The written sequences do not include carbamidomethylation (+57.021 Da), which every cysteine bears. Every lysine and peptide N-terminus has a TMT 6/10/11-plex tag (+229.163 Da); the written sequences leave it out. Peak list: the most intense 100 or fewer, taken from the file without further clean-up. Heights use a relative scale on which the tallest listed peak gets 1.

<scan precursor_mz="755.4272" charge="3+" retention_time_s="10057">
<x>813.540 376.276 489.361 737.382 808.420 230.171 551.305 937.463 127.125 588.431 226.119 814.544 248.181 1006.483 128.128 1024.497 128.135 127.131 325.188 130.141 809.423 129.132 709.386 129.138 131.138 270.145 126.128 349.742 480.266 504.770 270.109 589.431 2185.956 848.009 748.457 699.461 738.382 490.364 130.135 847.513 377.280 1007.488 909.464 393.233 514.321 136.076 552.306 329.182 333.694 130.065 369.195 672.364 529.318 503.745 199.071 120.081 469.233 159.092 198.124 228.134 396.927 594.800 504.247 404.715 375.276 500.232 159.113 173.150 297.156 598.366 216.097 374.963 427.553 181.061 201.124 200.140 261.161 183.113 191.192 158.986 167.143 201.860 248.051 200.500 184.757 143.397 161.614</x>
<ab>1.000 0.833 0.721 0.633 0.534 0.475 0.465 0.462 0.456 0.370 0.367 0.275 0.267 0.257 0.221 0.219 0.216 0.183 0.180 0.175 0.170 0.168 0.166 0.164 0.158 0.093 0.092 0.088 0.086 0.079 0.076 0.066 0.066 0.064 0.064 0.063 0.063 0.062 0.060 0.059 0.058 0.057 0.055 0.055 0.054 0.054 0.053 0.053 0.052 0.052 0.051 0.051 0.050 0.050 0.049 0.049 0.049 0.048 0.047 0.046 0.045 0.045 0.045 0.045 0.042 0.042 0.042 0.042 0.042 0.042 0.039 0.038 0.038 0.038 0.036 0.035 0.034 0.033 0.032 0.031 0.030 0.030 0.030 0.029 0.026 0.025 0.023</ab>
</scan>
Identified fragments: 376.276 (y1 +K), 489.361 (y2 +I), 588.431 (y3 +V), 813.540 (y5 +PQ), 393.233 (b1 +Y), 480.266 (b2 +S), 551.305 (b3 +A), 737.382 (b4 +W), 808.420 (b5 +A), 937.463 (b6 +E), 1024.497 (b7 +S), 699.461 (y4-NH3), 1006.483 (b7-H2O), 709.386 (a4), 909.464 (a6), 183.113 (VT-H2O internal), 198.124 (PQ-CO internal), 200.140 (NL-CO internal), 201.124 (VT internal), 216.097 (TN internal), 226.119 (PQ internal), 228.134 (NL internal), 325.188 (NLP internal), 329.182 (TNL internal), 136.076 (imm Y), 159.092 (imm W), 230.171 (whole tag), 126.128 (reporter ion), 127.125 (reporter ion), 127.131 (reporter ion), 128.128 (reporter ion), 128.135 (reporter ion), 129.132 (reporter ion), 129.138 (reporter ion), 130.135 (reporter ion), 130.141 (reporter ion), 131.138 (reporter ion), 377.280 (y1 M+1), 490.364 (y2 M+1), 552.306 (b3 M+1), 589.431 (y3 M+1), 738.382 (b4 M+1), 809.423 (b5 M+1), 814.544 (y5 M+1), 1007.488 (b7-H2O M+1)
Proposed peptide: YSAWAESVTNLPQVIK (99%)
Mods: only the fixed ones
Molecular formula: C99[13C]8H168N22[15N]2O29
Calculated monoisotopic mass: 2263.2618 Da
Matched intensity: 82%
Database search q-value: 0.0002
Organism: Homo sapiens
Order not fixed by the main ion series: V8-L11, P12-Q13

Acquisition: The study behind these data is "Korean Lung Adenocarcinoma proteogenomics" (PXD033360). In terms of species, the sample is from Homo sapiens. Proteolytic enzyme: trypsin. Data were collected with HCD fragmentation on Q Exactive.